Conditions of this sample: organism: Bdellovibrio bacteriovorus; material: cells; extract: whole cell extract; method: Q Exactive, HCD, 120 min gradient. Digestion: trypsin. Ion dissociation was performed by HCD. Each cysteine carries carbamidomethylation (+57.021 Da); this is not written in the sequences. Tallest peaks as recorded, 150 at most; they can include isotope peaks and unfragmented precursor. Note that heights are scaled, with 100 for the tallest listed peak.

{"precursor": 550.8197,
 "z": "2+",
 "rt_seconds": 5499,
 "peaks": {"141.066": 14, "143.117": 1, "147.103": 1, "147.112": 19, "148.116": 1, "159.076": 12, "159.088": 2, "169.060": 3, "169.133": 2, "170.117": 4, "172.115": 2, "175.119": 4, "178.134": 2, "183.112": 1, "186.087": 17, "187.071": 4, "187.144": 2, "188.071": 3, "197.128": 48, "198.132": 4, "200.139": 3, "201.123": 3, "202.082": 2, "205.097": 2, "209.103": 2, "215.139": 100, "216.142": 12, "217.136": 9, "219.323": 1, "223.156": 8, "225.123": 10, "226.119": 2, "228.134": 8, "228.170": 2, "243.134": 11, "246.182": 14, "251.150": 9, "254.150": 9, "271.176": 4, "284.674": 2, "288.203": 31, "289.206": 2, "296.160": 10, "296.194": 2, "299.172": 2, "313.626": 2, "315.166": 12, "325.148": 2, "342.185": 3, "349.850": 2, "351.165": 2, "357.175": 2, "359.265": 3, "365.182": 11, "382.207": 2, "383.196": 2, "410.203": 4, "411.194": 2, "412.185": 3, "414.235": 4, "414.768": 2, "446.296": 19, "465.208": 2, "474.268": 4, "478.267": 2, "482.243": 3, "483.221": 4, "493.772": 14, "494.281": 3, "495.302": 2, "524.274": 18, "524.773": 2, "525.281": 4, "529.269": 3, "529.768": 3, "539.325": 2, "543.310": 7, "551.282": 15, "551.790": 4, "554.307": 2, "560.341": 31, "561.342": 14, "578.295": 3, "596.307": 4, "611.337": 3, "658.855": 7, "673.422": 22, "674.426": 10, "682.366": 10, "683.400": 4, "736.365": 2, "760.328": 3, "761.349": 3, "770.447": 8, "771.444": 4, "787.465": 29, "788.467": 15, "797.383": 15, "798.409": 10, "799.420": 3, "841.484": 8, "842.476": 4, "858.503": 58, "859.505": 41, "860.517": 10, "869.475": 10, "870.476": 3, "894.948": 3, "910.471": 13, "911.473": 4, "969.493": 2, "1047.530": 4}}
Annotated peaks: 147.112 [y1]; 246.182 [y2]; 359.265 [y3]; 446.296 [y4]; 560.341 [y5]; 673.422 [y6]; 787.465 [y7]; 858.503 [y8]; 243.134 [b2]; 228.170 [y2-H2O]; 543.310 [y5-NH3]; 770.447 [y7-NH3]; 841.484 [y8-NH3]; 225.123 [b2-H2O]; 296.160 [b3-H2O]; 410.203 [b4-H2O]; 524.274 [b5-NH3]; 215.139 [a2]; 183.112 [int. SL-H2O]; 186.087 [int. AN]; 200.139 [int. NI-CO]; 201.123 [int. SL]; 202.082 [int. NS]; 228.134 [int. NI]; 299.172 [int. IAN]; 315.166 [int. INS]; 414.235 [int. NSLV]; 148.116 [y1 M+1]; 216.142 [a2 M+1]; 525.281 [b5-NH3 M+1]; 561.342 [y5 M+1]; 674.426 [y6 M+1]; 771.444 [y7-NH3 M+1]; 788.467 [y7 M+1]; 859.505 [y8 M+1]
Call: EIANINSLVK
Reliability: 99%
Close rivals: none close
Mods: none
Theoretical neutral mass: 1099.6237 Da
Error: +1.0 ppm
Intensity explained: 56%
Bond coverage: 8 of 9
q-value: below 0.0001
Measured neutral mass: 1099.625 Da
Likely co-fragmented peptide: GEFGVLHIDAHADLR (3+, m/z 550.62): 175.119 [y1]; 187.071 [b2]; 288.203 [y2]; 474.268 [y4]; 682.366 [y6]; 797.383 [y7]; 910.471 [y8]; 1047.530 [y9]